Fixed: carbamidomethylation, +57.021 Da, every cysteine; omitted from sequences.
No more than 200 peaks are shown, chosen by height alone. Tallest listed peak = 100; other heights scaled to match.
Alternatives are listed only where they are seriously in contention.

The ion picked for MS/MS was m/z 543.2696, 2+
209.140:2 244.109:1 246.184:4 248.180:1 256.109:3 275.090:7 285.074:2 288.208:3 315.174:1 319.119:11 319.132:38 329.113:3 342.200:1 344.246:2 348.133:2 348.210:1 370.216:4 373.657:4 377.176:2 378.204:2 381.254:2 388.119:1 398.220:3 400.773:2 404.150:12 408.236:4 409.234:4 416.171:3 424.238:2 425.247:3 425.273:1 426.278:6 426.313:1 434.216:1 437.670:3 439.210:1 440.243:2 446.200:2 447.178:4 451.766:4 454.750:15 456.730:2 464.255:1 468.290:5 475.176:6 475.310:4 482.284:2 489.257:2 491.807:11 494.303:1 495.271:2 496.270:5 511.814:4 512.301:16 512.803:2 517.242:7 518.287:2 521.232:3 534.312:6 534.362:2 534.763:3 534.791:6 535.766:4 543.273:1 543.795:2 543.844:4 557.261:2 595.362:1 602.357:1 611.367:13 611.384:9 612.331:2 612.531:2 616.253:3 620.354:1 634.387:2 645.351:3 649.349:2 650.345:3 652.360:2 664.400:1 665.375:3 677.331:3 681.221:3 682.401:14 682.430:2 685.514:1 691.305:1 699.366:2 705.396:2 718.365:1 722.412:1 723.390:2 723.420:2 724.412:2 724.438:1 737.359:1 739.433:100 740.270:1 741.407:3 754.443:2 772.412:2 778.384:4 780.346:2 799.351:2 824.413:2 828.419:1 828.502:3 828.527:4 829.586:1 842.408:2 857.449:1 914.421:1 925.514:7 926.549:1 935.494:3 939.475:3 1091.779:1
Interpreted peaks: y2+ 288.208, y3+ 425.273, y4+ 512.301, y5+ 611.367, y6+ 682.401, y7+ 739.433, y7++ 370.216, y8+ 925.514, b3+ 404.150, b4+ 475.176, y3-NH3+ 408.236, y4-NH3+ 495.271, y6-H2O+ 664.400, y6-NH3+ 665.375, y7-NH3+ 722.412, y8-NH3++ 454.750, b2-H2O+ 329.113, b7-H2O+ 780.346, a2+ 319.119, parent-NH3++ 534.763, parent++ 543.273
Assignment: CWGAVSHIR
Confidence in the match: 99%
Modifications: only the fixed ones | Elemental formula: C47H72N16O12S | Calculated monoisotopic mass: 1084.5236 Da | Precursor error: +0.9 ppm | Matched intensity: 44% | Bonds covered: 7 of 8 | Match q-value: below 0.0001 | Stretches of unproven order: I8-R9

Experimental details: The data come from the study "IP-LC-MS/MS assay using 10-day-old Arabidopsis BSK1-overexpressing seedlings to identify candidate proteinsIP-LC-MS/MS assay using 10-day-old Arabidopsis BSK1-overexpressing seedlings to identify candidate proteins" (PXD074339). Material from Arabidopsis thaliana was analysed. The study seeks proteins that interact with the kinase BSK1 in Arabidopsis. Recorded for this sample: material: seedlings; time: 10 days; extract: anti-GFP immunoprecipitation. Cleavage enzyme: trypsin. Acquisition: CID on timsTOF Pro.